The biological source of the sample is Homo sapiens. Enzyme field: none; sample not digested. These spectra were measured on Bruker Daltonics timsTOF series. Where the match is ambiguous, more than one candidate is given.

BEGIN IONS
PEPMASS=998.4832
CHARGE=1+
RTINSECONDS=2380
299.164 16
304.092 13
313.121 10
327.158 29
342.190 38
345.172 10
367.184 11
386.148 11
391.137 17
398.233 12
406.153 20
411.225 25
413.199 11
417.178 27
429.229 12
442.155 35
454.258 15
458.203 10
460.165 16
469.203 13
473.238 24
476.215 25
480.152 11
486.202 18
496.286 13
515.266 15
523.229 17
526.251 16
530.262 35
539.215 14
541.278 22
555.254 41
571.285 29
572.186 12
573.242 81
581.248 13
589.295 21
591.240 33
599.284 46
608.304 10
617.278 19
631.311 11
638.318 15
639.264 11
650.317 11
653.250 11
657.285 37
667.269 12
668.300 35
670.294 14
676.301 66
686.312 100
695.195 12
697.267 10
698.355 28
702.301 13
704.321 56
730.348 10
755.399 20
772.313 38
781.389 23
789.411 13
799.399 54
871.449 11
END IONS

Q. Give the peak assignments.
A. 526.251 y5, 657.285 y6, 772.313 y7, 342.190 b3, 473.238 b4, 530.262 b5, 617.278 b6, 704.321 b7, 639.264 y6-H2O, 599.284 b6-H2O, 686.312 b7-H2O, 799.399 b8-H2O, 589.295 a6, 304.092 DMG internal, 345.172 GSSL internal, 417.178 IDMG internal

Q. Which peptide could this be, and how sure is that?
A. LIDMGSSLY, probability 99%